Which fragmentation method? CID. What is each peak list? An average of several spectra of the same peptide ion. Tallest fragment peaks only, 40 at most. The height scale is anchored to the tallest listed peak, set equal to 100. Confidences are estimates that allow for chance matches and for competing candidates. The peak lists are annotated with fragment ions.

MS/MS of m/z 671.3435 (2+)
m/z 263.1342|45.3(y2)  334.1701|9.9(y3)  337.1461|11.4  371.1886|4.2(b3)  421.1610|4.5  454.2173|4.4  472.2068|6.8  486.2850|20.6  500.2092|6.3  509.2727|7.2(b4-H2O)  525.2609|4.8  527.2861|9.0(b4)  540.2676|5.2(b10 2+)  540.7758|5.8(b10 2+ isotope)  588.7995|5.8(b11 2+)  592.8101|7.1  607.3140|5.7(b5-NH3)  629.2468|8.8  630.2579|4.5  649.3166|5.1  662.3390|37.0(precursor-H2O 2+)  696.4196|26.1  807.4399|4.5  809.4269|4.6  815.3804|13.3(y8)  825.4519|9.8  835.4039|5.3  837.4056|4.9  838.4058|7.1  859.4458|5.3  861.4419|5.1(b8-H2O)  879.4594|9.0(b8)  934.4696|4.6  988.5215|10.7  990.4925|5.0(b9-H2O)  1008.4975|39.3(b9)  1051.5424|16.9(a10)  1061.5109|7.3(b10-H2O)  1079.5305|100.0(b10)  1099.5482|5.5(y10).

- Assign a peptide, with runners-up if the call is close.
  ELQRPPSAEAPF
Assignment confidence: 99%

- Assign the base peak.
  The annotation at m/z 1079.5305 is b10, which stands for the first 10 residues (ELQRPPSAEA), charge 1+.

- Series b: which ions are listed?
  b3, b4, b8, b9, b10 and b11.

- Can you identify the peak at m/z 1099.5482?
  m/z: 1099.5482 | Ion: y10 | Description: the last 10 residues (QRPPSAEAPF), charge 1+

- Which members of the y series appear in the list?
  y2, y3, y8 and y10.